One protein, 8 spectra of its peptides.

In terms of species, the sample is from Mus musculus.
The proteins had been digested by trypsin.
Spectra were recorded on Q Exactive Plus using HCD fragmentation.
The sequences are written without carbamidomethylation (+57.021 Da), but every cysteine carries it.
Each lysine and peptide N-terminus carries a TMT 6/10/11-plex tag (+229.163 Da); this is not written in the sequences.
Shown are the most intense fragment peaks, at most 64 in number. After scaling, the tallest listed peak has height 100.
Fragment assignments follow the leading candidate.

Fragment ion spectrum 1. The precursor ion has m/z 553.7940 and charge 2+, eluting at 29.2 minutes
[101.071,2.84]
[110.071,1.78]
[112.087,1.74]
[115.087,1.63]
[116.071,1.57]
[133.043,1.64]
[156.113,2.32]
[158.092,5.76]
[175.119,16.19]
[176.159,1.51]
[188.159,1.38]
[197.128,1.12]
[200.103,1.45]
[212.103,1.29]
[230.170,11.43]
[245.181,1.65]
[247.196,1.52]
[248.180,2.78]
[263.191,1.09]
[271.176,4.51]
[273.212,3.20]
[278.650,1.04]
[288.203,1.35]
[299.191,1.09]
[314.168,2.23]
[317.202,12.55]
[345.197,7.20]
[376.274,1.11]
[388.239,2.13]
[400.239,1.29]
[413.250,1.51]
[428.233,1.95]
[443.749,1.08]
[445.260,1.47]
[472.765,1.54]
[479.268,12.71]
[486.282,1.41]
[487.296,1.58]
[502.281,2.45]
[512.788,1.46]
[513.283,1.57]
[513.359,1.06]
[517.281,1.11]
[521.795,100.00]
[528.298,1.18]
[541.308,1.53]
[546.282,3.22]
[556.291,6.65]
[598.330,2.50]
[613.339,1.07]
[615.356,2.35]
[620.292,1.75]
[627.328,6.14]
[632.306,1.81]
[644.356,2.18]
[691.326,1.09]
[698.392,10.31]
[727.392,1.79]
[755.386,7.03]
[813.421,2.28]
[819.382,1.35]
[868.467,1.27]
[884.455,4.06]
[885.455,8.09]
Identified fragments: y1 +R 175.119; y2 +L 288.203; y4 +AQ 487.296; y5 +Q 615.356; b1 +D 345.197; b3 +M(+15.99)Q 620.292; b4 +A 691.326; b5 +Q 819.382; y1-17 158.092; y2-17 271.176; y5-17 598.330; y6-64 698.392; b2-64 428.233; b3-64 556.291; b4-64 627.328; b5-64 755.386; b6-64 868.467; a1 317.202; p-64^2+ 521.795; Imm-Q 101.071; Imm-R-17 112.087; cleaved tag 230.170
Top hit: DM(+15.99)QAQLR
Probability correct: 99%

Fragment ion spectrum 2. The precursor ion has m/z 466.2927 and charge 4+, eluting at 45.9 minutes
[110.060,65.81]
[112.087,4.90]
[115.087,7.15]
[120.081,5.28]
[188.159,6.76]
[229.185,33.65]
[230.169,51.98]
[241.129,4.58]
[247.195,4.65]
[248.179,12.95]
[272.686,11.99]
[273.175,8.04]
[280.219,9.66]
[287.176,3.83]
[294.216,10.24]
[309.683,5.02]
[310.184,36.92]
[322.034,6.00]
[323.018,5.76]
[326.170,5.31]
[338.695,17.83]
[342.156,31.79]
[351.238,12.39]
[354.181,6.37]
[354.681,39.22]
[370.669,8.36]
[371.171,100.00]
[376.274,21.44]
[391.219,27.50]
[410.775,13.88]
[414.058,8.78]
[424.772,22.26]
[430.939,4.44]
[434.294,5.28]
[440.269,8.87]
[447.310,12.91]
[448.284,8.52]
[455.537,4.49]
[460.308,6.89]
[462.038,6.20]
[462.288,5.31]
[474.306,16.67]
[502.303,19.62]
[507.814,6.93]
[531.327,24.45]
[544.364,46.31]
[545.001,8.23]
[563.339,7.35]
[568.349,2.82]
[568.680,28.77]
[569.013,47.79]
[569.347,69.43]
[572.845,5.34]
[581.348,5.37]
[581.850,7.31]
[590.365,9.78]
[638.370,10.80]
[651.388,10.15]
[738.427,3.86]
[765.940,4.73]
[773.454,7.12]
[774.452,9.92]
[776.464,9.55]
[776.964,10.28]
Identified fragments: y1 +K 376.274; y2 +A 447.310; y3 +P 544.364; y3^2+ 272.686; y7^2+ 507.814; y8^2+ +F 581.348; y9^2+ +N 638.370; b1^2+ +K 294.216; b2^2+ +N 351.238; b3^2+ +F 424.772; b4^2+ +V 474.306; b5^2+ +N 531.327; b6^2+ +T 581.850; b7^3+ +R 440.269; b6-18^2+ 572.845; b7-17^2+ 651.388; p-17^4+ 462.038; Imm-R-17 112.087; Imm-F 120.081; cleaved tag 230.169; p-17^4+ isotope 462.288
Top hit: KNFVNTRPAK
Probability correct: 99%

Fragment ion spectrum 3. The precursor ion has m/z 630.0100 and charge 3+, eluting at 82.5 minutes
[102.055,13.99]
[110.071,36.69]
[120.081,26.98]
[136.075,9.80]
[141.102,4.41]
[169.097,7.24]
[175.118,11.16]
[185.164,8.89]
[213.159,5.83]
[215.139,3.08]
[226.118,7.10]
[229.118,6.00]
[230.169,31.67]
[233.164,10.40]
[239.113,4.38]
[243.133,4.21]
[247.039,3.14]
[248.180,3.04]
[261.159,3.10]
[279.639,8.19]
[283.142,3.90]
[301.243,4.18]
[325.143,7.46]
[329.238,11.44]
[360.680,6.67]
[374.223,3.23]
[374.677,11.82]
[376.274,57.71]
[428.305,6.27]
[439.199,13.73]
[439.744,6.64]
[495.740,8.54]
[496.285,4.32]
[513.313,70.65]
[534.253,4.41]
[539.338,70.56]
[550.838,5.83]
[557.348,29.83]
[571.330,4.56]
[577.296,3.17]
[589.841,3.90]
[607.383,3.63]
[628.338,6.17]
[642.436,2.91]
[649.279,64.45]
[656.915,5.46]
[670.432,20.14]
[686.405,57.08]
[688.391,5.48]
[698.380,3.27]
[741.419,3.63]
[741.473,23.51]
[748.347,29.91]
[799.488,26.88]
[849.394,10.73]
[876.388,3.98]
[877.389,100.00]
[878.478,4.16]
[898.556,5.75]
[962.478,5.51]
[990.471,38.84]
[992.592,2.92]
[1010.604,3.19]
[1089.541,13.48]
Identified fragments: y1 +K 376.274; y2 +Y 539.338; y3 +F 686.405; y4 +I 799.488; y5 +V 898.556; b2 +GS 374.223; b3 +C 534.253; b4 +D 649.279; b5 +V 748.347; b6 +E 877.389; b7 +L 990.471; b8 +V 1089.541; a6 849.394; a7 962.478; internal-LV-28 185.164; internal-LV 213.159; internal-EL-28 215.139; internal-VE 229.118; internal-IF-28 233.164; internal-EL 243.133; internal-IF 261.159; Imm-E 102.055; Imm-F 120.081; Imm-Y 136.075; cleaved tag 230.169
Top hit: GSCDVELVIFYK
Probability correct: 99%

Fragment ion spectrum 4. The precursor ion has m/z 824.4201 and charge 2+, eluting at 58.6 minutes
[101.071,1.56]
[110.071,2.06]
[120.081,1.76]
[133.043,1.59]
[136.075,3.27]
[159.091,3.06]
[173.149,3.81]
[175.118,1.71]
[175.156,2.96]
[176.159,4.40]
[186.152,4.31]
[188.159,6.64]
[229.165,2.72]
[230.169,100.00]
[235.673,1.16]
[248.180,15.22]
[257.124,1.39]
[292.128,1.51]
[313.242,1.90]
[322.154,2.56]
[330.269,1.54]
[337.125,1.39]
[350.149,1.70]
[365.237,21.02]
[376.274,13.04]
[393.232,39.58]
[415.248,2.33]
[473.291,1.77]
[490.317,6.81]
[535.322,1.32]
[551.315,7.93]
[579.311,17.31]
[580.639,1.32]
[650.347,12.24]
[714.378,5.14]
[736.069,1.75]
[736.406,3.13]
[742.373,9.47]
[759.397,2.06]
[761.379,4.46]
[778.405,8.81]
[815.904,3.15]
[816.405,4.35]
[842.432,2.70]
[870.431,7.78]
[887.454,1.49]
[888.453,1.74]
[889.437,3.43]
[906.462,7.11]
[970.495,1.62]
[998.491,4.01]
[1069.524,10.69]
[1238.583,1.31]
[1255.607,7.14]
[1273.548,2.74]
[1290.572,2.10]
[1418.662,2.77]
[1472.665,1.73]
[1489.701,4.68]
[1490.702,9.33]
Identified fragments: y1 +K 376.274; y2 +N 490.317; y3 +C 650.347; y4 +Q 778.405; y5 +Q 906.462; y6 +Y 1069.524; y7 +W 1255.607; b1 +Y 393.232; b2 +W 579.311; b3 +Y 742.373; b4 +Q 870.431; b5 +Q 998.491; y2-17 473.291; y4-17 761.379; y5-17 889.437; y7-17 1238.583; a1 365.237; a2 551.315; a3 714.378; a4 842.432; a5 970.495; p-17^2+ 815.904; internal-QQ 257.124; internal-YQ 292.128; internal-WY-28 322.154; internal-WY 350.149; Imm-Q 101.071; Imm-C(cam) 133.043; Imm-Y 136.075; Imm-W 159.091; cleaved tag 230.169; p-17^2+ isotope 816.405
Top hit: YWYQQCNK
Probability correct: 99%

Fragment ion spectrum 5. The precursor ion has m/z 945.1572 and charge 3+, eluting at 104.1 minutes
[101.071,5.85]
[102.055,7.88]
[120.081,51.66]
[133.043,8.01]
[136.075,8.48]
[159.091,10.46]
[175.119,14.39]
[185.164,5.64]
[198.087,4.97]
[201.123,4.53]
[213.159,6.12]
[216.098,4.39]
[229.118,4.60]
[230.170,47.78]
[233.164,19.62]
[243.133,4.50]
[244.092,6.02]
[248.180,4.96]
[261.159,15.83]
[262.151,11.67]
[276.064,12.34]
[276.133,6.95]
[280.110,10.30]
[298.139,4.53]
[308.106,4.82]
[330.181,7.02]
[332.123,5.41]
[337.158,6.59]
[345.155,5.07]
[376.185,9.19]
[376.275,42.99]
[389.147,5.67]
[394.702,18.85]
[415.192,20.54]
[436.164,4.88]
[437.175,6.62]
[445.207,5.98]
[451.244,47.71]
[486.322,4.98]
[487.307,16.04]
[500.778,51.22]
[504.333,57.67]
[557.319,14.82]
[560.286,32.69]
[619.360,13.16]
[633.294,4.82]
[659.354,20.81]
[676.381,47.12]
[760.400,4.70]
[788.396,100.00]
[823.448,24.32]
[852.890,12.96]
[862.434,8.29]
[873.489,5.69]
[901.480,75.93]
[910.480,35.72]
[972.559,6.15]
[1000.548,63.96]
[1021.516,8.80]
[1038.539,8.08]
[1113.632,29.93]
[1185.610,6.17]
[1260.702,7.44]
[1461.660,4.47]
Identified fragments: y1 +K 376.275; y2 +Q 504.333; y3 +D 619.360; y4 +G 676.381; y5 +F 823.448; y6 +S 910.480; y7 +Q 1038.539; y8 +F 1185.610; b4 560.286; b5 +V 659.354; b6 +E 788.396; b7 +L 901.480; b8 +V 1000.548; b9 +I 1113.632; b10 +F 1260.702; y2-18 486.322; y2-17 487.307; y4-17^2+ 330.181; y7-17 1021.516; a6 760.400; a7 873.489; a8 972.559; internal-LV-28 185.164; internal-QS-18 198.087; internal-VE-28 201.123; internal-LV 213.159; internal-QS 216.098; internal-VE 229.118; internal-IF-28 233.164; internal-EL 243.133; internal-DQ 244.092; internal-IF 261.159; internal-DC 276.064; internal-FQ 276.133; internal-CF-28 280.110; internal-CF 308.106; internal-FLD 376.185; internal-LDC 389.147; internal-CFQ 436.164; Imm-Q 101.071; Imm-E 102.055; Imm-F 120.081; Imm-C(cam) 133.043; cleaved tag 230.170
Top hit: GGTDVELVIFLDCFQSFGDQK
Probability correct: 90%

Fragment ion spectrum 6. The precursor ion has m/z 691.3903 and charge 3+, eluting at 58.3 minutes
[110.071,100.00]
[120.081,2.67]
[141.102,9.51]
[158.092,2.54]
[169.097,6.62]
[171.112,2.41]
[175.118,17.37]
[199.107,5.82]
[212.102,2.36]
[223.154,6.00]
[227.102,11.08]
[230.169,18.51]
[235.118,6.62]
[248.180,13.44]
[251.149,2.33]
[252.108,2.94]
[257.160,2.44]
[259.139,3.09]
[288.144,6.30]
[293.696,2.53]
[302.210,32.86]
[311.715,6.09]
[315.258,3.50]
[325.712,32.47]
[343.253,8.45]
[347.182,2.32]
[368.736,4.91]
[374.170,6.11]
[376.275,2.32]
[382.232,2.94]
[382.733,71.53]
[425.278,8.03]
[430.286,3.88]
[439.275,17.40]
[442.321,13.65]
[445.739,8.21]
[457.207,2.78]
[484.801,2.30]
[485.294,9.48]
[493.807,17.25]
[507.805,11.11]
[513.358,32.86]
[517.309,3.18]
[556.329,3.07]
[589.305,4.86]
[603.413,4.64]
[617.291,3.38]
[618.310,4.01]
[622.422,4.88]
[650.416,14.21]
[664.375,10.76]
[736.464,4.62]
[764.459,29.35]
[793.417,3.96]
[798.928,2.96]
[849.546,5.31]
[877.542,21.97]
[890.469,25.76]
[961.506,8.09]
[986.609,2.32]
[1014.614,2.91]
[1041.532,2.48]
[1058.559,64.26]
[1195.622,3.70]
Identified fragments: y1 +R 175.118; y5 517.309; y6 +F 664.375; y7 +E 793.417; y8 +P 890.469; y8^2+ 445.739; y9 +A 961.506; y10 +P 1058.559; y11 +H 1195.622; b1 +L 343.253; b2 +V 442.321; b3 +A 513.358; b4 +H 650.416; b4^2+ 325.712; b5 +N 764.459; b5^2+ 382.733; b6 +L 877.542; b6^2+ 439.275; b7^2+ +H 507.805; b8^2+ +P 556.329; y1-17 158.092; y2-17 257.160; y10-17 1041.532; y11-18^2+ 589.305; a1 315.258; a4 622.422; a5 736.464; a6 849.546; internal-PA-28 141.102; internal-PA 169.097; internal-VA 171.112; internal-PE-28 199.107; internal-LH-28 223.154; internal-PE 227.102; internal-HP 235.118; internal-LH 251.149; internal-HN 252.108; internal-PEF 374.170; internal-PEFTAA 617.291; Imm-H 110.071; Imm-F 120.081; cleaved tag 230.169
Top hit: LVAHNLHPAPEFTAAVR
Probability correct: 99%

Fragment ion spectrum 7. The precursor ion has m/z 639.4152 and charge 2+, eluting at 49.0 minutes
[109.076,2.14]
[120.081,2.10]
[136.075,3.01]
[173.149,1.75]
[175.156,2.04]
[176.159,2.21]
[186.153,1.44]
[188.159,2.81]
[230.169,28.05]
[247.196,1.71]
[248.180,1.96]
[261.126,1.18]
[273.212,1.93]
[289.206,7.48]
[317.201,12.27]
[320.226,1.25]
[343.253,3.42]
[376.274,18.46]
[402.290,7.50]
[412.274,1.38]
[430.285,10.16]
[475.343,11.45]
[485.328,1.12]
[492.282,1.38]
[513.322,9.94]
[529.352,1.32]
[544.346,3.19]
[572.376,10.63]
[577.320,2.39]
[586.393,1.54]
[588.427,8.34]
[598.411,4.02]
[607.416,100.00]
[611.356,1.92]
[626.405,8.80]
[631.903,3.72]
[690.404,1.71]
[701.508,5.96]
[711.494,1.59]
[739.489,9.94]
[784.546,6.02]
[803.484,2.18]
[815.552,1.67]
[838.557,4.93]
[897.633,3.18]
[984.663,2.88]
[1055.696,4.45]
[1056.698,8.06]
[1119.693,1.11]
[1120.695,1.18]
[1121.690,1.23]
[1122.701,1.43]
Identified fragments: y1 +K 376.274; y2 +V 475.343; y3 +L 588.427; y4 +L 701.508; b1 +S 317.201; b2 +L 430.285; b3 +M(+15.99) 577.320; b4 +L 690.404; b5 +L 803.484; y5-64 784.546; y6-64 897.633; b2-18 412.274; b3-64 513.322; b4-64 626.405; b5-64 739.489; b6-64 838.557; a1 289.206; a2 402.290; p-64^2+ 607.416; cleaved tag 230.169
Top hit: SLM(+15.99)LLVK
Probability correct: 99%

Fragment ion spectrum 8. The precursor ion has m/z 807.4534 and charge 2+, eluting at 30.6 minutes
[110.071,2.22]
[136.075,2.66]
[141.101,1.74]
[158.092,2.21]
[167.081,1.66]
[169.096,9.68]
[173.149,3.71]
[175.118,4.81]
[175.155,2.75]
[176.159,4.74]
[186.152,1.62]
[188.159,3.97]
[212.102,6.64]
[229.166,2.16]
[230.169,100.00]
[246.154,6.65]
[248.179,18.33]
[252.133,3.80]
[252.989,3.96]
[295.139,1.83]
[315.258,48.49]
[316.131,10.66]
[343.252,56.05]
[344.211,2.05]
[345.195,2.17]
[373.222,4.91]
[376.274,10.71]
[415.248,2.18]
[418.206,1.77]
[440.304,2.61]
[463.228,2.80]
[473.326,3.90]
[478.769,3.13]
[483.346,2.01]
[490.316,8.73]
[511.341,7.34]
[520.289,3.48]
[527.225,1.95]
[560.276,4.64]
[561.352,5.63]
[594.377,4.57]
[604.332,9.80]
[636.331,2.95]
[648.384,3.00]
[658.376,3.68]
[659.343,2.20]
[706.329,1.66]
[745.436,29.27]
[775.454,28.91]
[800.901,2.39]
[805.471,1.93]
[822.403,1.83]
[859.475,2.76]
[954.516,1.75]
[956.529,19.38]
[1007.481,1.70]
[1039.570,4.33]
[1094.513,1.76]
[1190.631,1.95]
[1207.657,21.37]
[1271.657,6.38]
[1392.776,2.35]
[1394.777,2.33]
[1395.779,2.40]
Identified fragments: y1 +K 376.274; y2 +N 490.316; y3 +A 561.352; y4 +S 648.384; y5 +P 745.436; y5^2+ 373.222; y6 +N 859.475; y7 +P 956.529; y7^2+ 478.769; y10 +PAM(+15.99) 1271.657; y10^2+ 636.331; b1 +I 343.252; b2 +P 440.304; b3 +A 511.341; b4 +M(+15.99) 658.376; y8-64 1039.570; y10-64 1207.657; y10-64^2+ 604.332; b4-64 594.377; b6-64 805.471; a1 315.258; a3 483.346; p-64^2+ 775.454; internal-PA-28 141.101; internal-PA 169.096; internal-PN 212.102; internal-PAM(+15.99) 316.131; internal-PAM(+15.99)PN 527.225; cleaved tag 230.169
Top hit: IPAM(+15.99)PNPSANK
Probability correct: 99%

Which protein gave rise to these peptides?
2'-5'-oligoadenylate synthase 3 (Oas3, Q8VI93).

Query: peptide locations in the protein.
LVAHNLHPAPEFTAAVR (14-30), GGTDVELVIFLDCFQSFGDQK (70-90), KNFVNTRPAK (188-197), IPAMPNPSANK (395-405), GSCDVELVIFYK (522-533), DMQAQLR (551-557), SLMLLVK (651-657), YWYQQCNK (1002-1009).

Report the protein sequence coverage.
The peptides include 93 of the 1138 residues of the protein (8%).